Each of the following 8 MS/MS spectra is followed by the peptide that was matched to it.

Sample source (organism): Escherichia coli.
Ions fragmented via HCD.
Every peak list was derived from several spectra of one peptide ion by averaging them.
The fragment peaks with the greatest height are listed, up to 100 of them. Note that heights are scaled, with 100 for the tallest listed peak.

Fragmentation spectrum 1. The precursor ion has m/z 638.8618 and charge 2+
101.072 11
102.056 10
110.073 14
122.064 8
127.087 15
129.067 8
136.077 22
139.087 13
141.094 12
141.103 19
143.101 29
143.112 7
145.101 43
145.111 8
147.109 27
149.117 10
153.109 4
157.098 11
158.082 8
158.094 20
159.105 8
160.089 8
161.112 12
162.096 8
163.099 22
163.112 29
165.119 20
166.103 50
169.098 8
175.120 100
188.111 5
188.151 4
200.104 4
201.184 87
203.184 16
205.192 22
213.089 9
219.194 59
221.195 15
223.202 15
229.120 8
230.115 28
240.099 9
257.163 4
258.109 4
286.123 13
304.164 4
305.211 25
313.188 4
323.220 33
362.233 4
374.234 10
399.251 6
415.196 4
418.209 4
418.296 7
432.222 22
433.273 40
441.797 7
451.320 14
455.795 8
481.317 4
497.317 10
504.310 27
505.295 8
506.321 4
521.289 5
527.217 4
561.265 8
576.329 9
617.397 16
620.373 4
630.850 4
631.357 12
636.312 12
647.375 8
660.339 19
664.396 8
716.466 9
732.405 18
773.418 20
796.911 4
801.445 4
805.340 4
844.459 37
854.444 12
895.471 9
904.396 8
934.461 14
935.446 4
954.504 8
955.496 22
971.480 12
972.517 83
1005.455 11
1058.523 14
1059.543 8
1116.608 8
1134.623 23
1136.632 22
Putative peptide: (+304.21)-QAIVEQER
Reliability: near certain, 99%
Next best: -
Chemical formula: C47[13C]7H93N16[15N]O18
Peak assignments: 175.120 y1; 304.164 y2; 432.222 y3; 561.265 y4; 660.339 y5; 773.418 y6; 844.459 y7; 433.273 b1; 504.310 b2; 617.397 b3; 716.466 b4; 158.094 y1-NH3; 415.196 y3-NH3; 101.072 Imm-Q; 102.056 Imm-E; 305.211 intact tag

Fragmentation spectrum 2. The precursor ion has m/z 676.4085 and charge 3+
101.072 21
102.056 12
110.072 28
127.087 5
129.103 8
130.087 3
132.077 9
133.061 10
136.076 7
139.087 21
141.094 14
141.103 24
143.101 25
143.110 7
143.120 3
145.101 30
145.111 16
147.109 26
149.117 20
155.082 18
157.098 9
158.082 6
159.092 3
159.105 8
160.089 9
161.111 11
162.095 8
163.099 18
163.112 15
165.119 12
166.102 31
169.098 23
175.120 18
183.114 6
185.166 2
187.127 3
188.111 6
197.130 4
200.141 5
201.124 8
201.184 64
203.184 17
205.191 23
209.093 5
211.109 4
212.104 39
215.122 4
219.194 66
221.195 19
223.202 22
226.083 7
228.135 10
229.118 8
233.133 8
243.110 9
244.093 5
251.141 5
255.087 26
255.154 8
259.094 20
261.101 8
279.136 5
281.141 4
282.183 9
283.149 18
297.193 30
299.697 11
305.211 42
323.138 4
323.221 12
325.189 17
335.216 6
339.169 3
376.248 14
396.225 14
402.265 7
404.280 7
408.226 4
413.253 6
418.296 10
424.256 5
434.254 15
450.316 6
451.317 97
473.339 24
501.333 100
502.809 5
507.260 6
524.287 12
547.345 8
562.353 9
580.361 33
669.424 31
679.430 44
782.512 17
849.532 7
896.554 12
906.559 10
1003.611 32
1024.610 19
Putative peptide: (+304.21)-PVPALNQPGGIVEK(+304.21)
Reliability: near certain, 99%
Next best: -
Chemical formula: C78[13C]14H155N23[15N]2O25
Peak assignments: 451.317 y1; 580.361 y2; 679.430 y3; 849.532 y5; 906.559 y6; 1003.611 y7; 402.265 b1; 501.333 b2; 669.424 b4; 782.512 b5; 896.554 b6; 1024.610 b7; 562.353 y2-H2O; 473.339 a2; 212.104 int. PGG; 228.135 int. GGI; 282.183 int. PAL; 325.189 int. PGGI; 396.225 int. PALN; 424.256 int. PGGIV; 524.287 int. PALNQ; 101.072 Imm-Q; 102.056 Imm-E; 305.211 intact tag

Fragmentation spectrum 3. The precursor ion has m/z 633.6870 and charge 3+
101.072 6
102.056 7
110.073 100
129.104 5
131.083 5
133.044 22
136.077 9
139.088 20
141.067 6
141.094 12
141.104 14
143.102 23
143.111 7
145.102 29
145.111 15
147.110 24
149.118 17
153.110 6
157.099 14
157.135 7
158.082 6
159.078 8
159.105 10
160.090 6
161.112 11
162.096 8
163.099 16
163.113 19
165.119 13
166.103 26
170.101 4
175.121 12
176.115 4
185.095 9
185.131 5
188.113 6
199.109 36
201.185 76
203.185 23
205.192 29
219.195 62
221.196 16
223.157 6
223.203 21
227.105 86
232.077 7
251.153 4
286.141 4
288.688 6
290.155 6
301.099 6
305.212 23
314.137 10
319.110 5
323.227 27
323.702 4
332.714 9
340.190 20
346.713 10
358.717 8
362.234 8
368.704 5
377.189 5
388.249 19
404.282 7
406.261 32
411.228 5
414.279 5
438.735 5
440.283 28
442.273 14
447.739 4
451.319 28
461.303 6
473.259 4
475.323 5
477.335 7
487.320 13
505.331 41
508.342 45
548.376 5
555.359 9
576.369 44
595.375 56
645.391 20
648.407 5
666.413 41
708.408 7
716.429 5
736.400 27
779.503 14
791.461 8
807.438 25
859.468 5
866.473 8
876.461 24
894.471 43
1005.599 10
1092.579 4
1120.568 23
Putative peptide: (+304.21)-TVAC(+57.02)ASPELASGK(+304.21)
Reliability: near certain, 99%
Next best: -
Chemical formula: C67[13C]14H139N21[15N]2O26S
Peak assignments: 451.319 y1; 508.342 y2; 595.375 y3; 666.413 y4; 779.503 y5; 1005.599 y7; 406.261 b1; 505.331 b2; 576.369 b3; 736.400 b4; 807.438 b5; 894.471 b6; 1120.568 b8; 648.407 y4-H2O; 487.320 b2-H2O; 876.461 b6-H2O; 477.335 a2; 548.376 a3; 708.408 a4; 866.473 a6; 1092.579 a8; 301.099 int. C(+57.02)AS-H2O; 314.137 int. SPE; 319.110 int. C(+57.02)AS; 340.190 int. PEL; 411.228 int. PELA; 102.056 Imm-E; 133.044 Imm-C(cam); 305.212 intact tag

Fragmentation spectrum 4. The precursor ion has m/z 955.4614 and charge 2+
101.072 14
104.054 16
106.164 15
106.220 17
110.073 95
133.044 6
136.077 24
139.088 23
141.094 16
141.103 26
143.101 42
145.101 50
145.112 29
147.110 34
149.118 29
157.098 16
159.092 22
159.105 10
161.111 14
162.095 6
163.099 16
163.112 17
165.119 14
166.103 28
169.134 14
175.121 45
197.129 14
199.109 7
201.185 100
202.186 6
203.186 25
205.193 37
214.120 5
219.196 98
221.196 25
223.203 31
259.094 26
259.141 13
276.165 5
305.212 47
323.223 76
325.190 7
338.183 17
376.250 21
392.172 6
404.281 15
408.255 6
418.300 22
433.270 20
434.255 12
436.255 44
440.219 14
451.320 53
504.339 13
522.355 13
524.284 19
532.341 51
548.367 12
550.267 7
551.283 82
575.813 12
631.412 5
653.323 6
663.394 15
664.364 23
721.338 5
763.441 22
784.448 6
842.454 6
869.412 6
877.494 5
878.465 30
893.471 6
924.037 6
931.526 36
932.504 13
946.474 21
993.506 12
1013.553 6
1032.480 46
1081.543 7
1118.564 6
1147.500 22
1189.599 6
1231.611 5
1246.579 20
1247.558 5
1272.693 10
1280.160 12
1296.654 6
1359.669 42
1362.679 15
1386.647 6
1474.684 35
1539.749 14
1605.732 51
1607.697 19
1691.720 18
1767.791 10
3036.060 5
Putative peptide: (+304.21)-MDLVDYSEETFTR
Reliability: near certain, 99%
Next best: -
Chemical formula: C76[13C]7H128N19[15N]O29S
Peak assignments: 175.121 y1; 276.165 y2; 524.284 y4; 653.323 y5; 869.412 y7; 1032.480 y8; 1147.500 y9; 1246.579 y10; 1359.669 y11; 1474.684 y12; 436.255 b1; 551.283 b2; 664.364 b3; 763.441 b4; 878.465 b5; 1386.647 b9; 259.141 y2-NH3; 408.255 a1; 946.474 precursor-H2O(2+); 104.054 Imm-M; 136.077 Imm-Y; 305.212 intact tag

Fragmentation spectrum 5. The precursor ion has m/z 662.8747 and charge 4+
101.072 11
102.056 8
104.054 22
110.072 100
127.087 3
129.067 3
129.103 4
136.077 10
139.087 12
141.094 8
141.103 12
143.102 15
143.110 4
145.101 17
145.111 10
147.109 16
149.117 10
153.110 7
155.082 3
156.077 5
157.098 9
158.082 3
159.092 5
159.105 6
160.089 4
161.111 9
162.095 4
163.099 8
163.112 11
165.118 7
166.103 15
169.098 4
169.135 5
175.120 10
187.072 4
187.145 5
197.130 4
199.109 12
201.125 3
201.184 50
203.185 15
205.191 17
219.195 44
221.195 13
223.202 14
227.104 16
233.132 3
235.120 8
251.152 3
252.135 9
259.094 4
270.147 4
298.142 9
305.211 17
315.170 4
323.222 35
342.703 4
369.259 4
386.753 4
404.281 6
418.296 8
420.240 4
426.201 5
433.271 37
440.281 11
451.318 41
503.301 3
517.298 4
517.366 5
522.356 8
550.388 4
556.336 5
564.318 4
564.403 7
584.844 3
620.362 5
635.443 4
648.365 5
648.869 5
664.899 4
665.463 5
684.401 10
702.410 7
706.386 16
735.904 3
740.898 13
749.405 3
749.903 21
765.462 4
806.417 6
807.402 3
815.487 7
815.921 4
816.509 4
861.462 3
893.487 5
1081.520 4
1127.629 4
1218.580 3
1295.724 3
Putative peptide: (+304.21)-QPATLIPEAQPAPHQWQK(+304.21)
Reliability: very likely, 90%
Next best: -
Chemical formula: C107[13C]14H190N32[15N]2O32
Peak assignments: 451.318 y1; 765.462 y3; 1127.629 y6; 564.318 y6(2+); 1295.724 y8; 648.365 y8(2+); 433.271 b1; 702.410 b4; 815.487 b5; 684.401 b4-H2O; 252.135 int. PAT-H2O; 270.147 int. PAT; 298.142 int. PEA; 426.201 int. PEAQ; 101.072 Imm-Q; 102.056 Imm-E; 110.072 Imm-H; 159.092 Imm-W; 305.211 intact tag; 648.869 y8(2+) iso1

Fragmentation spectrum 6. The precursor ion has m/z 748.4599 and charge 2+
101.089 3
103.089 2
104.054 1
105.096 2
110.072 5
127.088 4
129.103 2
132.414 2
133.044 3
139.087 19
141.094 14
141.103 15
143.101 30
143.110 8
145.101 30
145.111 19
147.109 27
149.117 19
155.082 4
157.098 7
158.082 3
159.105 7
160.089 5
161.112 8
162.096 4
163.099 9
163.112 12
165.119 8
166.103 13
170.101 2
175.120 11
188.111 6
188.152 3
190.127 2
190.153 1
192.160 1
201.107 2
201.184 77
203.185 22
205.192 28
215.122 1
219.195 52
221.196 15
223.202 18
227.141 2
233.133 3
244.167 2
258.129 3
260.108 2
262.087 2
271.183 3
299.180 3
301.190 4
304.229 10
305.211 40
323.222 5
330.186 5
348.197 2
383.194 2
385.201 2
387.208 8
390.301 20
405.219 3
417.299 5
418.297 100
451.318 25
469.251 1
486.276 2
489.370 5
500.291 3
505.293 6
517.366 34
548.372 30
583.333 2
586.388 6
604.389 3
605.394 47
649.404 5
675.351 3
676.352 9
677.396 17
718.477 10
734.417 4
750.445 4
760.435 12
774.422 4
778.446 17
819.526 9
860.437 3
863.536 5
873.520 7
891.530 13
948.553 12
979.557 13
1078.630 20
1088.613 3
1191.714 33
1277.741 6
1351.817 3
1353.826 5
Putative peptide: (+304.21)-IVC(+57.02)TIGPK(+304.21)
Reliability: near certain, 99%
Next best: -
Chemical formula: C53[13C]14H118N16[15N]2O17S
Peak assignments: 451.318 y1; 548.372 y2; 605.394 y3; 718.477 y4; 819.526 y5; 979.557 y6; 1078.630 y7; 418.297 b1; 517.366 b2; 677.396 b3; 778.446 b4; 891.530 b5; 948.553 b6; 760.435 b4-H2O; 873.520 b5-H2O; 390.301 a1; 489.370 a2; 649.404 a3; 750.445 a4; 863.536 a5; 133.044 Imm-C(cam); 305.211 intact tag

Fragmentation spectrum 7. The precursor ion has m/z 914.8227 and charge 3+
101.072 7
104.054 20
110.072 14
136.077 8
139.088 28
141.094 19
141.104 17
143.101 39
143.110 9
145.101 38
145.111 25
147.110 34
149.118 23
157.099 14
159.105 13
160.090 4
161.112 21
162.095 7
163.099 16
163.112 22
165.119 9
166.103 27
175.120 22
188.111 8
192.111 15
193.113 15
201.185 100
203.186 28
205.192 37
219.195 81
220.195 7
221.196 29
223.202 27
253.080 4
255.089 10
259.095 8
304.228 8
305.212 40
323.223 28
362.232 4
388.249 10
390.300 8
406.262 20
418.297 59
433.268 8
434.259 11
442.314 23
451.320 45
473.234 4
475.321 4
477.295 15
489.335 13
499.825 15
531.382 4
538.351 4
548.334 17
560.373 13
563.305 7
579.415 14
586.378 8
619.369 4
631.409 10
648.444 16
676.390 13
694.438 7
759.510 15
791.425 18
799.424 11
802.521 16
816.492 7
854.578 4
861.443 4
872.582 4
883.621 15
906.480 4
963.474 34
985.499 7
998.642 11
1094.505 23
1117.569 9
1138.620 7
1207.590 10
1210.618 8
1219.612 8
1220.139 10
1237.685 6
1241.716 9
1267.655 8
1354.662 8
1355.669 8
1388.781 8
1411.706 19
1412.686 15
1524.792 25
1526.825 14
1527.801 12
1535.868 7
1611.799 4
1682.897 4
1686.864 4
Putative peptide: (+304.21)-TAAQDGDMIFFGADN(+0.98)K(+304.21)K(+304.21)
Reliability: near certain, 99%
Next best: -
Chemical formula: C100[13C]21H192N29[15N]3O37S
Peak assignments: 451.320 y1; 883.621 y2; 442.314 y2(2+); 998.642 y3; 499.825 y3(2+); 1241.716 y6; 1388.781 y7; 1535.868 y8; 406.262 b1; 477.295 b2; 548.334 b3; 676.390 b4; 791.425 b5; 963.474 b7; 1094.505 b8; 1207.590 b9; 1354.662 b10; 1611.799 b13-H2O; 101.072 Imm-Q; 104.054 Imm-M; 305.212 intact tag; 1355.669 b10 iso1

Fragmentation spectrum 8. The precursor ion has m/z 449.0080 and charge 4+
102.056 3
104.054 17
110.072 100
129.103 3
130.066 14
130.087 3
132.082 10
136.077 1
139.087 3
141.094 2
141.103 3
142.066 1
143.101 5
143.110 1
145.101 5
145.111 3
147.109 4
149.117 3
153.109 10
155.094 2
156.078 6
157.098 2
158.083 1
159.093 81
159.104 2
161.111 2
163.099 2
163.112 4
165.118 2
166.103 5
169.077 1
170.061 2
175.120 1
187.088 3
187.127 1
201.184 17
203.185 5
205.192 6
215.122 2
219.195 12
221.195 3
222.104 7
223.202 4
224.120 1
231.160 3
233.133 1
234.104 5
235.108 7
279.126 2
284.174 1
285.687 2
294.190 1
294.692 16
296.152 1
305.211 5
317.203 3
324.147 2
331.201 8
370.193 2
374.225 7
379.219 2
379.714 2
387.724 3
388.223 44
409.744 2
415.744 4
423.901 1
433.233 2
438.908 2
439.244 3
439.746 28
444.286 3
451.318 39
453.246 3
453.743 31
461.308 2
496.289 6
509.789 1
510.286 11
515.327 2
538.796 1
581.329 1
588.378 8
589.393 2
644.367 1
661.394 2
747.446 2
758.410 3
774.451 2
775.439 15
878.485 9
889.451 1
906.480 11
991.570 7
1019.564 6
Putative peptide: (+304.21)-RAENMLWHK(+304.21)
Reliability: near certain, 99%
Next best: -
Chemical formula: C66[13C]14H129N23[15N]2O19S
Peak assignments: 451.318 y1; 588.378 y2; 294.692 y2(2+); 774.451 y3; 509.789 y5(2+); 231.160 b1(2+); 661.394 b3; 331.201 b3(2+); 775.439 b4; 388.223 b4(2+); 906.480 b5; 453.743 b5(2+); 1019.564 b6; 510.286 b6(2+); 515.327 b2-NH3; 644.367 b3-NH3; 758.410 b4-NH3; 379.219 b4-H2O(2+); 379.714 b4-NH3(2+); 889.451 b5-NH3; 747.446 a4; 878.485 a5; 991.570 a6; 296.152 int. WH-CO; 324.147 int. WH; 102.056 Imm-E; 104.054 Imm-M; 110.072 Imm-H; 159.093 Imm-W; 305.211 intact tag